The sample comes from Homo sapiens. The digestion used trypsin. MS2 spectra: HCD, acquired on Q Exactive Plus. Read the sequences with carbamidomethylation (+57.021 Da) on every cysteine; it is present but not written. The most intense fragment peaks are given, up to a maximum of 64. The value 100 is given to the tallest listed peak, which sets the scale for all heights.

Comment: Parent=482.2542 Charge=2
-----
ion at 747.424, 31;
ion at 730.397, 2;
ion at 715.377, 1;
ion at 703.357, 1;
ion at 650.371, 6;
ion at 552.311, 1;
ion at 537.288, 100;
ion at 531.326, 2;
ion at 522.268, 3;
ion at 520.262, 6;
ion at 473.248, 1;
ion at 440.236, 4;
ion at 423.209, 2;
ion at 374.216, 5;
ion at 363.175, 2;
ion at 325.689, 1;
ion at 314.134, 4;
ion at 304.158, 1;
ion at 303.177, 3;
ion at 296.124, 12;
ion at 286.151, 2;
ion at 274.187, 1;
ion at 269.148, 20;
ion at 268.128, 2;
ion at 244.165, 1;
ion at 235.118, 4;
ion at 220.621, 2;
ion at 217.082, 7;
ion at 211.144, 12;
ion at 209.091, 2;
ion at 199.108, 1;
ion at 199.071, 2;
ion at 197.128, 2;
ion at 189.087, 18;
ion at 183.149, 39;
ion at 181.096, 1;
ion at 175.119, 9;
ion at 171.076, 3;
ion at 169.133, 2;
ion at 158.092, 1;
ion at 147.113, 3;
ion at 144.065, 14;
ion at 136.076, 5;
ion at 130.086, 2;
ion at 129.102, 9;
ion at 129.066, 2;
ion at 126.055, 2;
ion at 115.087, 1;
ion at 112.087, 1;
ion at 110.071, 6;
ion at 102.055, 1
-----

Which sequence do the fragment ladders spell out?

Since the precursor at m/z 482.2542 has charge 2+, its neutral mass is 962.494 Da.

Here is the y series, read from the C-terminus and starting from water plus a proton (19.018):
y1 175.119: +156.101 = R
y2 303.177: +128.058 = Q
y3 440.236: +137.059 = H
y4 537.288: +97.052 = P
y5 650.371: +113.083 = L/I
y6 747.424: +97.053 = P
Last y -> MH+ (whole peptide): 216.08 = a gap that could be D + T, or E + S

b fragments, read from the N-terminus, starting with one proton (1.007):
b2 217.082: +216.075 = a gap that could be D + T, or E + S
b3 314.134: +97.052 = P

Reading, N- to C-terminus: (216.075 Da)PLPHQR (unresolved stretches are given as masses). Leu and Ile weigh the same, so both are written L.

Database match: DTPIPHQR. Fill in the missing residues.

216.075: DT, 216.075 by calculation
The peptide's calculated mass is 962.493 Da.

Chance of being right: 99%
Fragment annotation:
y4	537.288
PI-CO internal	183.149
y6	747.424
y4++	269.148
a2	189.087
b3-H2O	296.124
PI internal	211.144
y1	175.119
b2	217.082
y4-NH3	520.262
y5	650.371
immonium H	110.071
y6++	374.216
PH internal	235.118
y3	440.236
b3	314.134
y2	303.177
b2-H2O	199.071
PHQ internal	363.175
y3-NH3	423.209
y2-NH3	286.151
y6-NH3	730.397
TP internal	199.108
y1-NH3	158.092
immonium R-NH3	112.087
precursor-H2O++	473.248
y5++	325.689
TP-H2O internal	181.096